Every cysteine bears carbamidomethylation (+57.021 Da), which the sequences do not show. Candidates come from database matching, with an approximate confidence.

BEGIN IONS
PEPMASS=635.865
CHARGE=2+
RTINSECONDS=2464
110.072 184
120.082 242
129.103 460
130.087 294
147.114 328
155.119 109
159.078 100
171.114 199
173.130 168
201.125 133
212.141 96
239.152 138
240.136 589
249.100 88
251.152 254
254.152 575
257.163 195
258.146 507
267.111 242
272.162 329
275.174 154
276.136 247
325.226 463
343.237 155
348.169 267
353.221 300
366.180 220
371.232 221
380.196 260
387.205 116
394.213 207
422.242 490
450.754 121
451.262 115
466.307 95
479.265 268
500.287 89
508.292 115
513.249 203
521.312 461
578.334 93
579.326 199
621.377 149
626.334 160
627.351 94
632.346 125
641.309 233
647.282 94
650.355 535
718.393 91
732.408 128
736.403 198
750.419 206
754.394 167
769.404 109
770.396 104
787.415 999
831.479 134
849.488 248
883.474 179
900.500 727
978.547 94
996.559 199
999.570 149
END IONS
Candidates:
1. IGTVLHEVFQK, 99%
Modifications: none
Chemical formula: C59H95N15O16
Share of listed intensity explained: 81%
Cleavages seen: 10 of 10
From protein: DNA replication ATP-dependent helicase/nuclease DNA2 (DNA2, P51530)
Location: 158-168
Neutral mass: 1269.715 Da
Peaks accounted for:
* 110.072 = immonium H
* 120.082 = immonium F
* 129.103 = y1-H2O
* 130.087 = y1-NH3
* 147.114 = y1
* 159.078 = internal-GT
* 171.114 = b2
* 173.130 = internal-TV-CO
* 201.125 = internal-TV
* 249.100 = internal-HE-H2O
* 251.152 = internal-LH
* 254.152 = b3-H2O
* 257.163 = y2-H2O
* 258.146 = y2-NH3
* 267.111 = internal-HE
* 272.162 = b3
* 275.174 = y2
* 276.136 = internal-FQ
* 343.237 = a4
* 348.169 = internal-HEV-H2O
* 353.221 = b4-H2O
* 366.180 = internal-HEV
* 371.232 = b4
* 380.196 = internal-LHE
* 394.213 = y6²⁺
* 422.242 = y3
* 450.754 = y7²⁺
* 466.307 = b5-H2O
* 479.265 = internal-VLHE
* 500.287 = y8²⁺
* 513.249 = internal-HEVF
* 521.312 = y4
* 579.326 = y10²⁺
* 621.377 = b6
* 627.351 = prec-NH3²⁺
* 632.346 = y5-H2O
* 650.355 = y5
* 732.408 = b7-H2O
* 750.419 = b7
* 769.404 = y6-H2O
* 787.415 = y6
* 831.479 = b8-H2O
* 849.488 = b8
* 883.474 = y7-NH3
* 900.500 = y7
* 978.547 = b9-H2O
* 996.559 = b9
* 999.570 = y8

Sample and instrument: Origin (species): Homo sapiens. How were the ions fragmented? By HCD.